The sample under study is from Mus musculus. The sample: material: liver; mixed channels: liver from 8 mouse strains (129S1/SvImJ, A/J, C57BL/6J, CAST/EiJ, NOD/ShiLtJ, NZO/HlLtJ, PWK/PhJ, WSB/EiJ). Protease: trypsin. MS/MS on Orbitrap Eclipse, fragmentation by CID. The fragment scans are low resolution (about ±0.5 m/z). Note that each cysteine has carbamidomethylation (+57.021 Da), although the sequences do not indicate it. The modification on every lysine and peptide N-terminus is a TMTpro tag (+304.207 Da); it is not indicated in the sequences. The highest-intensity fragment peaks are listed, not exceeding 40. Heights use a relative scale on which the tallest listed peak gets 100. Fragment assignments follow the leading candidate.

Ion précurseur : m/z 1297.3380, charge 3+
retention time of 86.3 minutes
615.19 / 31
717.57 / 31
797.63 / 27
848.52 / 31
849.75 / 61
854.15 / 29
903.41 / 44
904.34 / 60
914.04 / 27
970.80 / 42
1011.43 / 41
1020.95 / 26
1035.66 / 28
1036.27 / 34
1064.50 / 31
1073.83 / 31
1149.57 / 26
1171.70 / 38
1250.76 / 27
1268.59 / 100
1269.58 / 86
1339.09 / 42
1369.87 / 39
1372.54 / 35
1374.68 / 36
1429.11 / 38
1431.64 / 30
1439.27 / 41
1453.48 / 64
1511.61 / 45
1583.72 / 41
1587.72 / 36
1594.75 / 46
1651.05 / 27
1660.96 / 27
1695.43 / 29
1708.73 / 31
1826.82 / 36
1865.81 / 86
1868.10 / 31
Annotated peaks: 903.41 y5; 1171.70 y7 +HM; 1268.59 y8 +P; 1431.64 y9 +Y; 1594.75 y10 +Y; 797.63 y10^2; 854.15 y11^2 +L; 1587.72 y24^2; 848.52 b5; 1011.43 b6 +Y; 1583.72 b12; 1035.66 b16^2; 1429.11 b22^2; 1269.58 y8 13C
Possible identities:
  AIIDMYTEGVADLEIMILYYPHMPPEEK	fairly confident
Modified residues: only the fixed ones
Bond coverage: 12 of 27
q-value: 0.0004
Protein: Glutathione S-transferase A3 (Gsta3, P30115)
Residues: 90-117
Precursor neutral mass: 3888.992 Da
Order not fixed by the main ion series: A1-D4, T7-D12, L13-M16, P24-K28